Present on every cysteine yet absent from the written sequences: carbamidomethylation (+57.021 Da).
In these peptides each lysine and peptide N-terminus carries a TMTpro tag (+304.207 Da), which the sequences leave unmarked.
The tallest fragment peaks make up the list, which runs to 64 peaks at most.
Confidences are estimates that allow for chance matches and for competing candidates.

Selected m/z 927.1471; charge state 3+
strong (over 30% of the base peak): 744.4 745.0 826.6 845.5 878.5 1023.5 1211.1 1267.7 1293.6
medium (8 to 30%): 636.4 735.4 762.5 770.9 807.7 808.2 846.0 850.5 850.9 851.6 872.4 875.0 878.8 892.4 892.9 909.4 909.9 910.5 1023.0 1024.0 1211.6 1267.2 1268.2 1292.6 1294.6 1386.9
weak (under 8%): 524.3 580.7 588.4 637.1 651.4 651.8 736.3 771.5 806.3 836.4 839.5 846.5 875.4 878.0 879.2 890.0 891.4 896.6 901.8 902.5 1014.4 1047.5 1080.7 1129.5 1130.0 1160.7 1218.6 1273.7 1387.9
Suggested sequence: AAGRPVIGFGAGEPDFPTPDYIVE
Conf.: 90%
Formula: C122[13C]7H192N28[15N]2O38; Precursor error: +0.2 ppm; Share of listed intensity explained: 25%; Bond coverage: 7 of 23; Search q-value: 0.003
Peak annotations: 651.4 -> b11++, 735.4 -> y6, 736.3 -> y6 iso1, 744.4 -> b13++, 836.4 -> y7, 839.5 -> b6-NH3, 850.9 -> b15++, 1023.5 -> b18++, 1080.7 -> y9, 1211.1 -> b21++, 1267.2 -> b22++, 1292.6 -> y11

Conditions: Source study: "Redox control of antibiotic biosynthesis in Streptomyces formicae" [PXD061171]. Sample source (organism): Streptomyces formicae. Enzyme used for proteolysis: trypsin. The instrument was Orbitrap Eclipse, and the fragmentation method was CID. Low-resolution MS/MS; allow 0.5 m/z on fragment masses.